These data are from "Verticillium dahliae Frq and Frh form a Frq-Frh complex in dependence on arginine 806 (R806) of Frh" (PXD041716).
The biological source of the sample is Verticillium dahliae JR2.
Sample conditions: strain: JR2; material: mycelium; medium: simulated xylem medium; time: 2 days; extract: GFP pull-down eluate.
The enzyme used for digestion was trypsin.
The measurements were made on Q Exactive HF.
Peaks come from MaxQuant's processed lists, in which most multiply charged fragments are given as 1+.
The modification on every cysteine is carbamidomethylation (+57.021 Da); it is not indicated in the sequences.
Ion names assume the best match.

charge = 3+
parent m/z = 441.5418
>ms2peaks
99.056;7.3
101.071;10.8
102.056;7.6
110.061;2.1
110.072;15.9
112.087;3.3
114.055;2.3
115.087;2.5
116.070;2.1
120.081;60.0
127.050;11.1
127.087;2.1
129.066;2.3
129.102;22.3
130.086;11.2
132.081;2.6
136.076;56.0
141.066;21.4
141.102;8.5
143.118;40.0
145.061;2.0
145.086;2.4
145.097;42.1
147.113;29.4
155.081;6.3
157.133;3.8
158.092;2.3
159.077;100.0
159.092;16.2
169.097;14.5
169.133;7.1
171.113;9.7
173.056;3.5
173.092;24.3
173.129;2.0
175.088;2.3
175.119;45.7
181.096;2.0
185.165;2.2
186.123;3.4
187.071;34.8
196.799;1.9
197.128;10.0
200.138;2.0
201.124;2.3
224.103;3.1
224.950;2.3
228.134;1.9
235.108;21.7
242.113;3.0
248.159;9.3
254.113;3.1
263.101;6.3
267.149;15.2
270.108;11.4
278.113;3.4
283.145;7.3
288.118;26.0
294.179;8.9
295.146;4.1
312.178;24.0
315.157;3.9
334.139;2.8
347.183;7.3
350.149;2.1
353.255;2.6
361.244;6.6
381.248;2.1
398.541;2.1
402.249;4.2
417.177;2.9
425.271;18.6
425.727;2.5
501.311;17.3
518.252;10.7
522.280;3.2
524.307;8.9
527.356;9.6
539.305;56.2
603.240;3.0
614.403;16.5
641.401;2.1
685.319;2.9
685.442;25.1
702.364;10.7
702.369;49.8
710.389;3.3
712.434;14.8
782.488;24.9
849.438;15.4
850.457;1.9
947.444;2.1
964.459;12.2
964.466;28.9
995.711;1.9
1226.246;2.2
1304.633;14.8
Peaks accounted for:
- y1 +R, 175.12
- y2 +H, 312.18
- y4 +NL, 539.31
- y5 +Y, 702.37
- y6 +F, 849.44
- y7 +D, 964.47
- y8++ +A, 518.25
- b2 +DA, 187.07
- b3 +T, 288.12
- y1-NH3, 158.09
- y4-NH3, 522.28
- y7-NH3, 947.44
- b3-H2O, 270.11
- b6-H2O, 603.24
- a2, 159.08
- internal AT-CO, 145.10
- internal AT-H2O, 155.08
- internal AT, 173.09
- internal NL-CO, 200.14
- internal NL, 228.13
- internal DF-CO, 235.11
- internal DF, 263.10
- internal YN, 278.11
- internal ADF, 334.14
- imm H, 110.07
- imm R-NH3, 112.09
- imm F, 120.08
- imm Y, 136.08
Peptide call: DATADFYNLHR (confident)
Mods: none
Elemental formula: C58H83N17O19
Theoretical neutral mass: 1321.6051 Da
Precursor error: -1.2 ppm
Explained intensity: 54%
Bonds covered: 8 of 10
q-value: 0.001
Precursor neutral mass: 1321.604 Da
Order taken from the database: D1-A2, N8-L9